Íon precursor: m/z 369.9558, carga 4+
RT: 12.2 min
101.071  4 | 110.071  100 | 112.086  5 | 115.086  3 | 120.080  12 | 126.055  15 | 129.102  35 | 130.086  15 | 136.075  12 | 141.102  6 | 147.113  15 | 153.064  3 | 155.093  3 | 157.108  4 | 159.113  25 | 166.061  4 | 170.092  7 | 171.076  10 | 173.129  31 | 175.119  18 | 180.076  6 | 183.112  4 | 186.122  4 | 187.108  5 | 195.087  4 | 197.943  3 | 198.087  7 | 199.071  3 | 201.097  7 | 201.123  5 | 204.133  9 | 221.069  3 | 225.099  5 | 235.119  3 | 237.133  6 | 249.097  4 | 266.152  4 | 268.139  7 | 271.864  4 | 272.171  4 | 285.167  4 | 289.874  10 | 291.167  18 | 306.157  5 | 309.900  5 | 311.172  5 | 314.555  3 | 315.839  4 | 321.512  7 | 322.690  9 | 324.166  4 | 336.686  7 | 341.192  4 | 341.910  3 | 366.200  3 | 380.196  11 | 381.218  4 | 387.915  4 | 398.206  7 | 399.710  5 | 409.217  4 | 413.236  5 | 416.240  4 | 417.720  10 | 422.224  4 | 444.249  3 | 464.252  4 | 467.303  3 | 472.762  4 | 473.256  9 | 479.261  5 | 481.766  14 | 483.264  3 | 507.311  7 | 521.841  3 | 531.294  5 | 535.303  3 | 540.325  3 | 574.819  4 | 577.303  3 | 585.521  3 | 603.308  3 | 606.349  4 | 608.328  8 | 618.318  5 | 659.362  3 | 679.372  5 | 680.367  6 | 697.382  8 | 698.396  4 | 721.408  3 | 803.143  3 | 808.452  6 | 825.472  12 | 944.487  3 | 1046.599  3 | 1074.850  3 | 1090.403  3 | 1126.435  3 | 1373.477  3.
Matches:
#1 QSLSVHQRIHSGK [firm, 99%]
PTMs: none; Monoisotopic mass: 1475.7957 Da; Precursor error: -1.1 ppm; Bonds covered: 7 of 12; Order not shown by the fragments: Q1-L3, Q7-H10
Interpreted peaks: 147.11 y1 | 204.13 y2 | 291.17 y3 | 825.47 y7 | 413.24 y7^2 | 481.77 y8^2 | 321.51 y8^3 | 531.29 y9^2 | 574.82 y10^2 | 129.10 y1-18 | 130.09 y1-17 | 186.12 y2-18 | 187.11 y2-17 | 808.45 y7-17 | 472.76 y8-18^2 | 473.26 y8-17^2 | 198.09 b2-18 | 199.07 b2-17 | 311.17 b3-18 | 398.21 b4-18 | 101.07 a1 | 306.16 int(SVH-18) | 324.17 int(SVH) | 422.22 int(HQR) | 110.07 imm. H | 112.09 imm. R-17

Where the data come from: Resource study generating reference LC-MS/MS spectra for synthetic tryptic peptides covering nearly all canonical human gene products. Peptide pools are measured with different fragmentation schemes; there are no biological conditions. Sample details: run type: standard. The peptide ions were fragmented by HCD. Sample: chemically synthesised peptides.